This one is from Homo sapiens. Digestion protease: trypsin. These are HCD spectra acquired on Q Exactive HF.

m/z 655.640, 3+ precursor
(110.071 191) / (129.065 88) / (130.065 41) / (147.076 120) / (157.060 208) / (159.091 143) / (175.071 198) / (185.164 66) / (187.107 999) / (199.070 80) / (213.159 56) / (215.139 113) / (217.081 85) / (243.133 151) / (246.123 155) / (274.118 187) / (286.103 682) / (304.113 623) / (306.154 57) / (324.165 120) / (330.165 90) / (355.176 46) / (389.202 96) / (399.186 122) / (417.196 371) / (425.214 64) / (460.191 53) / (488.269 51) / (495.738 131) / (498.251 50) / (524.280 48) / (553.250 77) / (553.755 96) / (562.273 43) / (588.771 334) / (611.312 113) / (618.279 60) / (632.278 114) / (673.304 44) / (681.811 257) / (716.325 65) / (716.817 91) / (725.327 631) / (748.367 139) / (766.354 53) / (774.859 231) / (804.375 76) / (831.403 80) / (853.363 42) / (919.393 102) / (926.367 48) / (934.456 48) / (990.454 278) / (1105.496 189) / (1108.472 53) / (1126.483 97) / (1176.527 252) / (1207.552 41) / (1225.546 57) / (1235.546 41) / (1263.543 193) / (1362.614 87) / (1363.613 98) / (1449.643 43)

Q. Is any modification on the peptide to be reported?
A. Nope.

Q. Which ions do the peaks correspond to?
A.
| m/z | ion |
|---|---|
| 110.07 | imm. H |
| 147.08 | a2 |
| 157.06 | b2-H2O |
| 159.09 | imm. W |
| 175.07 | b2 |
| 185.16 | LV-CO internal |
| 187.11 | y2 |
| 199.07 | SE-H2O internal |
| 213.16 | LV internal |
| 215.14 | EL-CO internal |
| 217.08 | SE internal |
| 243.13 | EL internal |
| 246.12 | SW-CO internal |
| 274.12 | SW internal |
| 286.10 | b3-H2O |
| 304.11 | b3 |
| 306.15 | y3-H2O |
| 324.17 | y3 |
| 330.17 | SEL internal |
| 389.20 | a4 |
| 399.19 | b4-H2O |
| 417.20 | b4 |
| 425.21 | HSSI internal |
| 495.74 | y10 2+ |
| 498.25 | b5-H2O |
| 524.28 | y5 |
| 553.25 | y11 2+ |
| 553.76 | y11 2+ 13C |
| 588.77 | y12 2+ |
| 611.31 | y6 |
| 681.81 | y13 2+ |
| 716.33 | y14-H2O 2+ |
| 716.82 | y14-NH3 2+ |
| 725.33 | y14 2+ |
| 748.37 | y7 |
| 766.35 | y15-NH3 2+ |
| 774.86 | y15 2+ |
| 831.40 | y16 2+ |
| 1105.50 | y11 |
| 1176.53 | y12 |
| 1362.61 | y13 |
| 1363.61 | y13 13C |
| 1449.64 | y14 |

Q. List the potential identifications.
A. SSELVSWADGGQHSSIHPA
Certainty: very high

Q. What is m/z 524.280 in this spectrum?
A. For m/z 524.280, the assignment is y5: the last 5 residues (SIHPA), charge 1+.

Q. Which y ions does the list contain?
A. y2, y3, y5, y6, y7, y10, y11, y12, y13, y14, y15 and y16.